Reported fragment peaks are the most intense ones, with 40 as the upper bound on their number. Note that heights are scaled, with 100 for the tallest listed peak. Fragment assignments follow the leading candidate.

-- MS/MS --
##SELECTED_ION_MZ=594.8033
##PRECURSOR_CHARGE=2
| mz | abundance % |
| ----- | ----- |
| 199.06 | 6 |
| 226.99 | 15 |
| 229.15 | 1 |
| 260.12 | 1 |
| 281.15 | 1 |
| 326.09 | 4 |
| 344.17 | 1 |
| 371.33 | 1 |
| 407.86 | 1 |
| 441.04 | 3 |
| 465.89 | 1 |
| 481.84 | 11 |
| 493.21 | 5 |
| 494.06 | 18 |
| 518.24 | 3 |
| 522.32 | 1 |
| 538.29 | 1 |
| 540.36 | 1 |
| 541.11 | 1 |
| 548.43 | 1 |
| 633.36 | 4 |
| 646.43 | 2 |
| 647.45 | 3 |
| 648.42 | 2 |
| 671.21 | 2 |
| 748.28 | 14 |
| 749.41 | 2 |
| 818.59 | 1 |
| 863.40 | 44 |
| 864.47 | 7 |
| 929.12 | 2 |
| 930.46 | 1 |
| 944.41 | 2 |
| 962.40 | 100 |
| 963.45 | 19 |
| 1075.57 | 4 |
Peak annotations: 518.24 y4+; 633.36 y5+; 748.28 y6+; 863.40 y7+; 962.40 y8+; 481.84 y8++; 1075.57 y9+; 226.99 b2+; 326.09 b3+; 441.04 b4+; 929.12 b8+; 944.41 y8-H2O+; 199.06 a2+; 749.41 y6+ 13C; 864.47 y7+ 13C; 963.45 y8+ 13C
First choice: ILVDDDEELK
Confidence: high
Precursor error: -0.1 ppm; Share of listed intensity explained: 83%; Bonds covered: 7 of 9; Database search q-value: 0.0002; Source protein: Ribonuclease R (rnr, O32231); Protein positions: 377-386

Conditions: The sample was taken from Bacillus subtilis subsp. subtilis str. 168. Sample conditions: strain: 168; material: cells; medium: LB; extract: anti-FLAG affinity pull-down, in-gel tryptic digest. Protein digestion was performed with trypsin. The measurements were made on Q Exactive Plus. The fragment scans are low resolution (about ±0.5 m/z).